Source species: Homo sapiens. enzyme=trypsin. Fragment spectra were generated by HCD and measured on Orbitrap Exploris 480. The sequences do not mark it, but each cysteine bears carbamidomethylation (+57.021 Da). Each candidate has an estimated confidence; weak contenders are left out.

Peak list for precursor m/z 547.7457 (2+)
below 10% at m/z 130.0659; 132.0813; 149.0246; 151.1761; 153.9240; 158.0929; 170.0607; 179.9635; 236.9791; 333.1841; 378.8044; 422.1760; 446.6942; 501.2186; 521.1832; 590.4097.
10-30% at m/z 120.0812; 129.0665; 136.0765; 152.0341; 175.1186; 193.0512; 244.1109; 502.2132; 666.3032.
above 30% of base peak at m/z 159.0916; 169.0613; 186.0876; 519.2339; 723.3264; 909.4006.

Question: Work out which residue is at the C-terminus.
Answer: Arginine, R.

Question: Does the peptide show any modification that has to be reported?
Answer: Negative.

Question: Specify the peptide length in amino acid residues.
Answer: 9 amino acid residues.

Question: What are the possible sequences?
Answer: GQWGFPSCR
P(correct): 0.99

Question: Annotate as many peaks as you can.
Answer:
175.1186 y1
422.1760 y3
519.2339 y4
666.3032 y5
723.3264 y6
909.4006 y7
186.0876 b2
501.2186 y4-18
502.2132 y4-17
446.6942 y7-17^2
169.0613 b2-17
158.0929 a2
120.0812 F immonium
159.0916 W immonium